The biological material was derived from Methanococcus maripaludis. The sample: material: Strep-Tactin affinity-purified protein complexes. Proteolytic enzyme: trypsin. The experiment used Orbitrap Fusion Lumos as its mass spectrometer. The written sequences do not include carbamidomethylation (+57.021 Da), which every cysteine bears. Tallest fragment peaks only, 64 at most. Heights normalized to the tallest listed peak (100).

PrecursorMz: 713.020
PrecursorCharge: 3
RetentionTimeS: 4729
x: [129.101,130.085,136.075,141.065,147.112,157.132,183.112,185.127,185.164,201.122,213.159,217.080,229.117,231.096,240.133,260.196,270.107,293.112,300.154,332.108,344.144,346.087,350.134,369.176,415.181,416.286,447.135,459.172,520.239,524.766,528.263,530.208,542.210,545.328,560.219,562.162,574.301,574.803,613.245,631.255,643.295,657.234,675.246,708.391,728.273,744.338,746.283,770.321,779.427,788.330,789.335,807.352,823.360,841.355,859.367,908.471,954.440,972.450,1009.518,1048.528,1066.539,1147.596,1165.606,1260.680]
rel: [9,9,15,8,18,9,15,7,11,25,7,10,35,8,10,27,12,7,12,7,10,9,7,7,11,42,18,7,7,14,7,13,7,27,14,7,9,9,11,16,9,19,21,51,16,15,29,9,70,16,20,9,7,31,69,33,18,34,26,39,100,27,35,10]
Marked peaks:
y(1)+ +K: 147.112
y(2)+ +I: 260.196
y(4)+ +GV: 416.286
y(5)+ +E: 545.328
y(6)+ +Y: 708.391
y(7)+ +A: 779.427
y(8)+ +E: 908.471
y(9)+ +T: 1009.518
y(10)+ +G: 1066.539
y(11)+ +V: 1165.606
b(2)+ +LD: 229.117
b(5)+ +TDD: 560.219
b(6)+ +D: 675.246
b(7)+ +L: 788.330
b(8)+ +A: 859.367
b(9)+ +I: 972.450
y(1)-H2O+: 129.101
y(1)-NH3+: 130.085
y(10)-H2O+: 1048.528
y(10)-H2O++: 524.766
y(11)-H2O+: 1147.596
y(11)-H2O++: 574.301
y(12)-H2O+: 1260.680
b(5)-H2O+: 542.210
b(6)-H2O+: 657.234
b(7)-H2O+: 770.321
b(8)-H2O+: 841.355
b(9)-H2O+: 954.440
a(2)+: 201.122
internal LA-CO: 157.132
internal LA: 185.127
internal IV-CO: 185.164
internal IV: 213.159
internal DT: 217.080
internal TE: 231.096
internal YE: 293.112
internal DLA: 300.154
internal DTD: 332.108
internal DDL: 344.144
internal DDD: 346.087
internal YEG: 350.134
internal DDLA: 415.181
internal DTDD: 447.135
internal DDDL: 459.172
Imm-Y: 136.075
y(11)-H2O++ isotope: 574.803
Interpretation: LDTDDDLAIVGTEAYEGVIK (99%)
Chemical formula: C93H149N21O36; Share of listed intensity explained: 82%; Bond coverage: 15 of 19; Order not fixed by the main ion series: L1-D2, T3-D5, G17-V18